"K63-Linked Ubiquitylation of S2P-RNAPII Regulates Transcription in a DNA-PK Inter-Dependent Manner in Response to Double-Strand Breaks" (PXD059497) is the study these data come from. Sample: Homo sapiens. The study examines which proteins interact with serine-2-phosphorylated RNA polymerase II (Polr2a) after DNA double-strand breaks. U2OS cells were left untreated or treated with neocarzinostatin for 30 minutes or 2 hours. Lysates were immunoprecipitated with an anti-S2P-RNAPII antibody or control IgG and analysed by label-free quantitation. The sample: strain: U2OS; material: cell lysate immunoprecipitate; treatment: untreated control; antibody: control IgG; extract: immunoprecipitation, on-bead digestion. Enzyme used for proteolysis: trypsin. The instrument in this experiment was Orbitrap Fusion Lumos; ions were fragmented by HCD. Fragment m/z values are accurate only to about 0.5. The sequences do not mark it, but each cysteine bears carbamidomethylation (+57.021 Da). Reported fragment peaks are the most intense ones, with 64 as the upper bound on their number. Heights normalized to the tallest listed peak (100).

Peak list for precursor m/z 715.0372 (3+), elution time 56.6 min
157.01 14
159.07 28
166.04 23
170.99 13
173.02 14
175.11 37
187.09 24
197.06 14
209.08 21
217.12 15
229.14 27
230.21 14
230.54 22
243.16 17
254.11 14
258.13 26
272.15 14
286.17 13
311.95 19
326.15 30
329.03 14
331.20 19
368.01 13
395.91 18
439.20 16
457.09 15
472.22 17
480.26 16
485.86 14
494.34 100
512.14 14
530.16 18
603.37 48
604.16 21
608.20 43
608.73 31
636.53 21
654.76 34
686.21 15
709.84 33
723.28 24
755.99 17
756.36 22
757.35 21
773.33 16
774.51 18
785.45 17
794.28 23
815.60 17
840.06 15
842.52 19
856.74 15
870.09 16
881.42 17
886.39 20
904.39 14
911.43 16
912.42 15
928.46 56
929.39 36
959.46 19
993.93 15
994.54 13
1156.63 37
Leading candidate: RMLAMPIDLDTLSPEERR
Estimated confidence: near certain
PTMs: none
Monoisotopic mass: 2142.0925 Da
Mass error: -1.3 ppm
Intensity explained: 35%
Bond coverage: 10 of 17
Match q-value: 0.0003
Protein: Large ribosomal subunit protein mL55 (MRPL55, Q7Z7F7)
Position in protein: 73-90
Neutral mass: 2142.090 Da
Explained peaks:
157.01 14 unknown
159.07 28 unknown
166.04 23 unknown
170.99 13 unknown
173.02 14 unknown
175.11 37 y1
187.09 24 unknown
197.06 14 unknown
209.08 21 unknown
217.12 15 unknown
229.14 27 unknown
230.21 14 unknown
230.54 22 unknown
243.16 17 unknown
254.11 14 unknown
258.13 26 unknown
272.15 14 unknown
286.17 13 unknown
311.95 19 unknown
326.15 30 unknown
329.03 14 unknown
331.20 19 y2
368.01 13 unknown
395.91 18 unknown
439.20 16 unknown
457.09 15 unknown
472.22 17 b4
480.26 16 unknown
485.86 14 unknown
494.34 100 y8(2+)
512.14 14 unknown
530.16 18 unknown
603.37 48 b5
604.16 21 unknown
608.20 43 y10(2+)
608.73 31 unknown
636.53 21 unknown
654.76 34 unknown
686.21 15 y5 or b12(2+)
709.84 33 unknown
723.28 24 unknown
755.99 17 unknown
756.36 22 y6-17
757.35 21 unknown
773.33 16 y6
774.51 18 unknown
785.45 17 a7
794.28 23 unknown
815.60 17 unknown
840.06 15 unknown
842.52 19 b15(2+)
856.74 15 unknown
870.09 16 unknown
881.42 17 unknown
886.39 20 y7
904.39 14 unknown
911.43 16 b8-17
912.42 15 unknown
928.46 56 b8 or y16(2+)
929.39 36 unknown
959.46 19 unknown
993.93 15 y17(2+)
994.54 13 unknown
1156.63 37 b10